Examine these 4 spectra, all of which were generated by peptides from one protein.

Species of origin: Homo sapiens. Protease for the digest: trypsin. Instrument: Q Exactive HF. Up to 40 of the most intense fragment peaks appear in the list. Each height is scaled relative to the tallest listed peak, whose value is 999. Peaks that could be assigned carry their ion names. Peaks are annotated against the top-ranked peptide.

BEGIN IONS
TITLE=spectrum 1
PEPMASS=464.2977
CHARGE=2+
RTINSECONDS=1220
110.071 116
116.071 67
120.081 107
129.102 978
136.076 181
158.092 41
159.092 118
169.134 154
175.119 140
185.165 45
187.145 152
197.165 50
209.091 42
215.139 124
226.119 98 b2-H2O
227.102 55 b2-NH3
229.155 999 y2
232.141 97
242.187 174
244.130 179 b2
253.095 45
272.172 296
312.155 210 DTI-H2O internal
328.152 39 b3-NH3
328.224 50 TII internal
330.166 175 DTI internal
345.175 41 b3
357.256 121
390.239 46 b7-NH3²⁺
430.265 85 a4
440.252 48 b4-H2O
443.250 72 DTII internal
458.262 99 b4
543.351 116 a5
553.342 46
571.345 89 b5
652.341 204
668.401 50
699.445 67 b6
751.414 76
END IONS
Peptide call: KDTIIKPL (0.98)

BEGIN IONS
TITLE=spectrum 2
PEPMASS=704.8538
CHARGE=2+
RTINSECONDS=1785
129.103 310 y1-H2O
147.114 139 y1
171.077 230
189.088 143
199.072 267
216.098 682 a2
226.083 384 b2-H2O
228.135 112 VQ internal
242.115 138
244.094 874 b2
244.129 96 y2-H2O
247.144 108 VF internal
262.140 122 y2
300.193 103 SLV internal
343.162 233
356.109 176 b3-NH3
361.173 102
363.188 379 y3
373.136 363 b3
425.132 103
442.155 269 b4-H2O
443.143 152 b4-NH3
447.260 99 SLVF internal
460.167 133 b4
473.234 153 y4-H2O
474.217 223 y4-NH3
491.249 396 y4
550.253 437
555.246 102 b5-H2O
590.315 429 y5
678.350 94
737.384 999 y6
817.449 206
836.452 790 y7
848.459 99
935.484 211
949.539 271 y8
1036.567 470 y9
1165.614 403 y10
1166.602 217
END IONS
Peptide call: NEESLVFVQTDK (0.99)

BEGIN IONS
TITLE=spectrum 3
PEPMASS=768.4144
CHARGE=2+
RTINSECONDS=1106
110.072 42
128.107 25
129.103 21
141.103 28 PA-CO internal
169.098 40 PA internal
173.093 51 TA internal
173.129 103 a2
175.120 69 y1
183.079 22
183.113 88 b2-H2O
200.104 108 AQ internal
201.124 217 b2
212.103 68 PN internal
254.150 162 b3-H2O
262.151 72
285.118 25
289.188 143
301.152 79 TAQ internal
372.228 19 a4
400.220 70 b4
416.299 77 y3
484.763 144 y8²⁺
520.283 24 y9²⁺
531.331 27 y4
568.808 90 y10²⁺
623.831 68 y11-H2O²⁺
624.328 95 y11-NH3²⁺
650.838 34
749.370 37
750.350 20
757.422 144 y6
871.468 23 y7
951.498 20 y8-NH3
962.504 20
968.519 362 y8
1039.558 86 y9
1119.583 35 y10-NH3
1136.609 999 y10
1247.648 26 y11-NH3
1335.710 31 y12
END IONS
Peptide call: VTAQPAPNPEDLKR (0.99)

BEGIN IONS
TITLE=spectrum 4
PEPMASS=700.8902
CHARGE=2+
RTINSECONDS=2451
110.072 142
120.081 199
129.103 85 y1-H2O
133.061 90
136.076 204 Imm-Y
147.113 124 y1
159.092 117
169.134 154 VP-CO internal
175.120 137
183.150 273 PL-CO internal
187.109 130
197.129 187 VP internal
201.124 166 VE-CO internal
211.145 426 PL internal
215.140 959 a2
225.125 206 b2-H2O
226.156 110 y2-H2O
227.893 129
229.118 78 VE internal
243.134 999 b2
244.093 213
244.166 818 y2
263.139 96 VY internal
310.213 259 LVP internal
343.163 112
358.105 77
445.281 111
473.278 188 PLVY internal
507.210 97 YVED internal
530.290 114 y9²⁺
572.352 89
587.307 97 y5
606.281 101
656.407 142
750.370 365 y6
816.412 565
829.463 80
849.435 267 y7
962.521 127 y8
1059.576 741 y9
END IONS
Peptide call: ELVPLVYVEDPK (0.99)

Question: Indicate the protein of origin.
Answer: Alpha-2-macroglobulin (A2M, Q7SIH1, Bos taurus).